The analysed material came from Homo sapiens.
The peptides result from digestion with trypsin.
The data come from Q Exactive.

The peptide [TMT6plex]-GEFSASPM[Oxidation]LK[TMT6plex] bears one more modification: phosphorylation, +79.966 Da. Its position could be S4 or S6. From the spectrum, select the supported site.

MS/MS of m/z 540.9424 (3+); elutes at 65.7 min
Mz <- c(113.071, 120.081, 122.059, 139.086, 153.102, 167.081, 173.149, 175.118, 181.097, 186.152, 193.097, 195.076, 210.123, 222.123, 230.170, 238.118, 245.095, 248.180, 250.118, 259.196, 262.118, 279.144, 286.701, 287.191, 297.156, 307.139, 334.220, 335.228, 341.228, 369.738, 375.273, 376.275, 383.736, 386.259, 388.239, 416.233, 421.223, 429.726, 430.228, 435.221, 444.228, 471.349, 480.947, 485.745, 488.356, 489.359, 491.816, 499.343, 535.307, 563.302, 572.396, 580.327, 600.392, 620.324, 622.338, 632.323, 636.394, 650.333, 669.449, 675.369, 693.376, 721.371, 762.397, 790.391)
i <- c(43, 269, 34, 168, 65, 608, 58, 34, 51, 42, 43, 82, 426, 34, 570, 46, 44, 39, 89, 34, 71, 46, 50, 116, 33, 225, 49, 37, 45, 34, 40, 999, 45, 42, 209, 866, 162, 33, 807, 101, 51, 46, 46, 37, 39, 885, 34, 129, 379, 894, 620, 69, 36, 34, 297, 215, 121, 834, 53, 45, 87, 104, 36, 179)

Judged by b4 at 650.333 and b5 at 721.371, the fit is to S6 and not to S4. S6 carries the modification: [TMT6plex]-GEFSAS[Phospho]PM[Oxidation]LK[TMT6plex].

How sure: confident
Fragment matches:
  376.28 y1
  563.30 b3
  489.36 y2
  416.23 b2
  650.33 b4
  572.40 y3-CH4SO
  230.17 whole tag
  535.31 a3
  622.34 a4
  120.08 immonium F
  632.32 b4-H2O
  388.24 a2
  790.39 b6-H3PO4
  636.39 y3
  287.19 b1
  721.37 b5
  693.38 a5
  669.45 y4-CH4SO
  471.35 y2-H2O
  245.10 internal PM[Oxidation]
  259.20 a1